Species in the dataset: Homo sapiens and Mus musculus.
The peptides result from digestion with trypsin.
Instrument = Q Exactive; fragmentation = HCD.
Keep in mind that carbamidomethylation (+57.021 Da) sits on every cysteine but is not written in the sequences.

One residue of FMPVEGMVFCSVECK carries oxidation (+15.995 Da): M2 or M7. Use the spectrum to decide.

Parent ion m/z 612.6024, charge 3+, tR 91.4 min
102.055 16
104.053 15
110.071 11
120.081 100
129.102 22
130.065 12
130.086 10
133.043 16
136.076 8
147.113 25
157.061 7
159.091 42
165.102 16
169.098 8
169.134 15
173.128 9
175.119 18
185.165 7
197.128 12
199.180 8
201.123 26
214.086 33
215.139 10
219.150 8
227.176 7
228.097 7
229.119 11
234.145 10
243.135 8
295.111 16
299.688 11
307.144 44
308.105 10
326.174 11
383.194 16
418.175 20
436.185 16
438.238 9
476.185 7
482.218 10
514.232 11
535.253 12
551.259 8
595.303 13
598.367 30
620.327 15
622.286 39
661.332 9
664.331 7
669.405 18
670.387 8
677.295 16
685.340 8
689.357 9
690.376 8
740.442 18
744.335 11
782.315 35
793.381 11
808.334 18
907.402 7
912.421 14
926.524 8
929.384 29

The modified site is M2, giving FM[Oxidation]PVEGMVFCSVECK. When tested against b2 at 295.111 and b6 at 677.295, the placement at M2 holds and the placement at M7 does not.

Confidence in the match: high, 98%
Fragment ions:
mz,ion
147.113,y1
307.144,y2
436.185,y3
535.253,y4
622.286,y5
782.315,y6
929.384,y7
295.111,b2
677.295,b6
808.334,b7
907.402,b8
129.102,y1-H2O
130.086,y1-NH3
418.175,y3-H2O
744.335,b7-CH4SO
383.194,int. PVEG
514.232,int. PVEGM
102.055,E immonium
104.053,M immonium
120.081,F immonium
133.043,C(cam) immonium
Further peaks fit a co-eluting peptide: HNVMISTEWAAPNVLR (3+, m/z 613.32): y1 175.119, b4 482.218, b5 595.303, y5 598.367, y6 669.405, y7 740.442, b8 912.421, y8 926.524